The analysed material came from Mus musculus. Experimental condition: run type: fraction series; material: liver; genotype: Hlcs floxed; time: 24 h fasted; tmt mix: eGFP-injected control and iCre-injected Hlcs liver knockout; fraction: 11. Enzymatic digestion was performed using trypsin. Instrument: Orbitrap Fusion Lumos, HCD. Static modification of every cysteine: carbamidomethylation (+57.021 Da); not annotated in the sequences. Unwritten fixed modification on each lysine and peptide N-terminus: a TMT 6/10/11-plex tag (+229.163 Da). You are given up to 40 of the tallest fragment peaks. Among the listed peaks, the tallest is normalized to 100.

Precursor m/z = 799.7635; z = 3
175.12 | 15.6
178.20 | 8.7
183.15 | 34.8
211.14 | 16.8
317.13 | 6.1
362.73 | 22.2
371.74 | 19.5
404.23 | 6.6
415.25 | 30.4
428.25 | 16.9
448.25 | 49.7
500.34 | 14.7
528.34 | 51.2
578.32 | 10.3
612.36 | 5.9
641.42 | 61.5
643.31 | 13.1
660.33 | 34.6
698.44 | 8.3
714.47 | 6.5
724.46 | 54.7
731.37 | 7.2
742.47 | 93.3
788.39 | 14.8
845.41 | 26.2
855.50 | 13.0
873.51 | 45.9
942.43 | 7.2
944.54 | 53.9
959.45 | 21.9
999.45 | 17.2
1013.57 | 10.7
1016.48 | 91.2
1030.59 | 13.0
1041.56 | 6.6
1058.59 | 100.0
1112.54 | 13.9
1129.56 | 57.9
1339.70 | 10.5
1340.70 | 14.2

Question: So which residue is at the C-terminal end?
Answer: Arginine, symbol R.

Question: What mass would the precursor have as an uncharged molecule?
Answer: 2396.269 Da, from (m/z − 1.00728) × 3.

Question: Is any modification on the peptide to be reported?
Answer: No modifications to list.

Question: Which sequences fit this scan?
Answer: GQILTMANPIIGNGGAPDTTAR, 0.99

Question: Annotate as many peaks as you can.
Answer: 175.12 = y1, 183.15 = internal-PI-CO, 211.14 = internal-PI, 317.13 = internal-MAN, 415.25 = b2, 448.25 = y4, 500.34 = a3, 528.34 = b3, 641.42 = b4, 643.31 = y6-NH3, 660.33 = y6, 714.47 = a5, 724.46 = b5-H2O, 731.37 = y7, 742.47 = b5, 788.39 = y8, 845.41 = y9, 855.50 = b6-H2O, 873.51 = b6, 942.43 = y10-NH3, 944.54 = b7, 959.45 = y10, 999.45 = y11-NH3, 1016.48 = y11, 1030.59 = a8, 1041.56 = b8-NH3, 1058.59 = b8, 1112.54 = y12-NH3, 1129.56 = y12, 1339.70 = y14, 1340.70 = y14 13C

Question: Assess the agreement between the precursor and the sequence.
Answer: The computed m/z is 799.7634; the error is therefore +0.1 ppm.

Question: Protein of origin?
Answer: Carbamoyl-phosphate synthase [ammonia], mitochondrial (Cps1, Q8C196), residues 91 to 112.

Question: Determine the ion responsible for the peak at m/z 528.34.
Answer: m/z 528.34 is labelled b3, which refers to the first 3 residues (GQI), charge 1+.